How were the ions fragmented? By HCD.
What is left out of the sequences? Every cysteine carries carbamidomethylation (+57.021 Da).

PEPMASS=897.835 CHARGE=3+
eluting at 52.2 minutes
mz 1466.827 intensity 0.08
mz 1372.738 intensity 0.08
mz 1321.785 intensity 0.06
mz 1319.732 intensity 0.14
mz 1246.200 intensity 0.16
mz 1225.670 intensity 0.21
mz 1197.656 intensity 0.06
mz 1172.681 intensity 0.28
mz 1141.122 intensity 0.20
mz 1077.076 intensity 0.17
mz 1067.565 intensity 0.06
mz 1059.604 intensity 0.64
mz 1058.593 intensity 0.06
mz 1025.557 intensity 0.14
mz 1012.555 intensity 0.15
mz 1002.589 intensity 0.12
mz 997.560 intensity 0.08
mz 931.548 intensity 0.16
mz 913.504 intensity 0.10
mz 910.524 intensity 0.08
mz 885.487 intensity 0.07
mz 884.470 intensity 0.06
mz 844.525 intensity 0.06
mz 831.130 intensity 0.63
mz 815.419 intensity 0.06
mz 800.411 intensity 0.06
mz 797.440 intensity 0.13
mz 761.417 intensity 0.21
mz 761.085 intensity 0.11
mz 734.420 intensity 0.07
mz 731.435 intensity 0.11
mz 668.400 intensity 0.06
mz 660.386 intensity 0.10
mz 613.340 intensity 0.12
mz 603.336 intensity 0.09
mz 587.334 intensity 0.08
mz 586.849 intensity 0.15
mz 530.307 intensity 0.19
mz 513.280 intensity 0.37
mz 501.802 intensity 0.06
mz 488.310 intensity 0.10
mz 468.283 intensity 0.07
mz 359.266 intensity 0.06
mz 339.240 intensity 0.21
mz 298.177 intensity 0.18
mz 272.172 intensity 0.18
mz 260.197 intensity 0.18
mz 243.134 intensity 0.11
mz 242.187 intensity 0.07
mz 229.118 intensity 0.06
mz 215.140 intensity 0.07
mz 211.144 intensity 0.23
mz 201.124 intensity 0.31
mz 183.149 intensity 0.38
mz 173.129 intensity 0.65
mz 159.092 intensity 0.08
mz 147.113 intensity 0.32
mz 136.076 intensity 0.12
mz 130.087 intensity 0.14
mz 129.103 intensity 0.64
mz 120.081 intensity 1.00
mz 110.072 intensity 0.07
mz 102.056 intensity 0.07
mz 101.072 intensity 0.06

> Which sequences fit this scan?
{"SLPIKESEIIDFFLGASLKDEVLK": "near certain"}

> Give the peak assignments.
[(102.056, "immonium E"), (120.081, "immonium F"), (129.103, "y1-H2O"), (130.087, "y1-NH3"), (147.113, "y1"), (173.129, "a2"), (183.149, "internal LP-CO"), (201.124, "b2"), (211.144, "internal LP"), (215.140, "internal EI-CO"), (229.118, "internal ID"), (242.187, "y2-H2O"), (243.134, "internal EI"), (260.197, "y2"), (298.177, "b3"), (339.240, "internal PIK"), (359.266, "y3"), (468.283, "internal PIKE"), (488.310, "y4"), (530.307, "y10++"), (586.849, "y11++"), (603.336, "y5"), (613.340, "b11++"), (660.386, "y12++"), (668.400, "b6"), (731.435, "y6"), (831.130, "y22+++"), (884.470, "b8"), (931.548, "y8"), (997.560, "b9"), (1002.589, "y9"), (1012.555, "y18++"), (1059.604, "y10"), (1077.076, "y19++"), (1141.122, "y20++"), (1197.656, "y21++"), (1225.670, "b11"), (1246.200, "y22++"), (1372.738, "b12"), (1466.827, "y13")]